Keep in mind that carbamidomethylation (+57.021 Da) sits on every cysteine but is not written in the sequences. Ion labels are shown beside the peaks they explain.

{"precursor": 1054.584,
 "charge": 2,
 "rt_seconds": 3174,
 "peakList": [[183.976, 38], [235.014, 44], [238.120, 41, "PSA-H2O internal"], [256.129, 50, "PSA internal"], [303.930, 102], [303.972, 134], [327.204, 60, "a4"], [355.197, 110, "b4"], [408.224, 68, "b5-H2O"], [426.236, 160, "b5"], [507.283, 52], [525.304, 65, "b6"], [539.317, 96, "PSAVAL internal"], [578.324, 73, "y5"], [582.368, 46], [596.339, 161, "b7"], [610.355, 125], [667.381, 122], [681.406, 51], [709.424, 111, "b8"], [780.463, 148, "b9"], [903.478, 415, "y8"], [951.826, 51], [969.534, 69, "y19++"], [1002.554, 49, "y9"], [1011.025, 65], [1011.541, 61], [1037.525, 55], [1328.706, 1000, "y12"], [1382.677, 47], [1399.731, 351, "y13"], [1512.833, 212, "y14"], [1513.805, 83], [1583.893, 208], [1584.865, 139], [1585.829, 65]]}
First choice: GLPSAVALAPQTVPVEKDTSK
Confidence: 0.99
Formula: C93H158N24O31; Share of listed intensity explained: 68%; Source protein: Nascent polypeptide-associated complex subunit alpha, muscle-specific form (Naca, P70670); Position in protein: 1831-1851; Protein's organism: Mus musculus; Precursor neutral mass: 2107.153 Da

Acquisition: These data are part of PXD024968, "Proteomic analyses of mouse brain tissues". The origin of the sample is Mus musculus. The enzyme used for digestion was trypsin. Data were collected with HCD fragmentation on Q Exactive HF.